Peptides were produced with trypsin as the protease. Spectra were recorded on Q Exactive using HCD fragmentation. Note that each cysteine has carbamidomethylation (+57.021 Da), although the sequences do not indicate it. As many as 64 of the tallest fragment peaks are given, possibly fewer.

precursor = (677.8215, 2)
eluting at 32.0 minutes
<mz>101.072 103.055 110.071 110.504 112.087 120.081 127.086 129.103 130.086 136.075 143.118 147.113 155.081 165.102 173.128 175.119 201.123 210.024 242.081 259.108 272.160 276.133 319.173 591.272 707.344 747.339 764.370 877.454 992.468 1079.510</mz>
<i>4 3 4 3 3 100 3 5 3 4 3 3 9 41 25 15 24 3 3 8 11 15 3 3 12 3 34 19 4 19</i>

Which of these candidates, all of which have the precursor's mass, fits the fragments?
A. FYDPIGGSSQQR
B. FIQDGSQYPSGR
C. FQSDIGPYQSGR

Candidate C: FQSDIGPYQSGR. Matched fragment ions of the b and y series: 1 for A, 3 for B and 9 for C.

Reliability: 99%
Labelled peaks: 120.081 imm(F), 764.370 y7, 1079.510 y10, 877.454 y8, 276.133 b2, 175.119 y1, 707.344 y6, 155.081 GP internal, 259.108 b2-NH3, 992.468 y9, 136.075 imm(Y), 101.072 imm(Q), 112.087 imm(R-NH3), 747.339 y7-NH3, 127.086 GP-CO internal, 591.272 b5, 319.173 y3